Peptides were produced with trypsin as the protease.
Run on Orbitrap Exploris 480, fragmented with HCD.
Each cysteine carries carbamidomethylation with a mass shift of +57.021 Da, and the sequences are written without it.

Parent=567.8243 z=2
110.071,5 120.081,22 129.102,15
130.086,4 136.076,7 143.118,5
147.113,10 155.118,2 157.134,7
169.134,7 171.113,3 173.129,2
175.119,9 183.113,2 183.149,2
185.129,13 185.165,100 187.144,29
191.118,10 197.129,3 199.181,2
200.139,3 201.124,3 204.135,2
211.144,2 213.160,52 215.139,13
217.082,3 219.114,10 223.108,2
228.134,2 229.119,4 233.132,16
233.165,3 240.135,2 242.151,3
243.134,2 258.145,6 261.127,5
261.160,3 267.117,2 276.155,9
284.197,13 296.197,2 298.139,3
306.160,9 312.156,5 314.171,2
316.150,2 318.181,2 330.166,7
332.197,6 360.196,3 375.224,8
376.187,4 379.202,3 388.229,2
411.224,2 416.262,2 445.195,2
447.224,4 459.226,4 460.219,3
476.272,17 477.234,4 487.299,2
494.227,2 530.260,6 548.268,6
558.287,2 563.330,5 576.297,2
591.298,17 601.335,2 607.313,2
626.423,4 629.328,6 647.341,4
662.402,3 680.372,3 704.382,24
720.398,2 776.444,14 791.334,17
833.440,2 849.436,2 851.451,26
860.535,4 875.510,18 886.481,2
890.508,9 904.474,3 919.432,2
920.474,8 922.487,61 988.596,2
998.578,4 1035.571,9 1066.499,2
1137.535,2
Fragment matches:
  147.113 y1
  276.155 y2
  375.224 y3
  476.272 y4
  591.298 y5
  704.382 y6
  851.451 y7
  922.487 y8
  1035.571 y9
  213.160 b2
  284.197 b3
  129.102 y1-18
  130.086 y1-17
  258.145 y2-18
  833.440 y7-18
  904.474 y8-18
  185.165 a2
  157.134 internal LA-28
  173.129 internal TV-28
  183.113 internal TV-18
  185.129 internal LA
  191.118 internal AF-28
  201.124 internal TV
  217.082 internal DT
  219.114 internal AF
  229.119 internal LD
  233.165 internal FL-28
  261.160 internal FL
  298.139 internal DTV-18
  312.156 internal LDT-18
  316.150 internal DTV
  330.166 internal LDT
  332.197 internal LAF
  376.187 internal FLD
  445.195 internal DTVE
  447.224 internal AFLD
  477.234 internal FLDT
  120.081 imm(F)
Leading candidate: VLAFLDTVEK
Probability: 0.99
Cleavages seen: 9 of 9 | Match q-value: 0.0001 | Observed mass: 1133.634 Da
Likely also present: TLAEIIDTMK/2 at m/z 567.81, with b2 215.139, y3 379.202, y4 494.227, y5 607.313, y6 720.398, y7 849.436, y8 920.474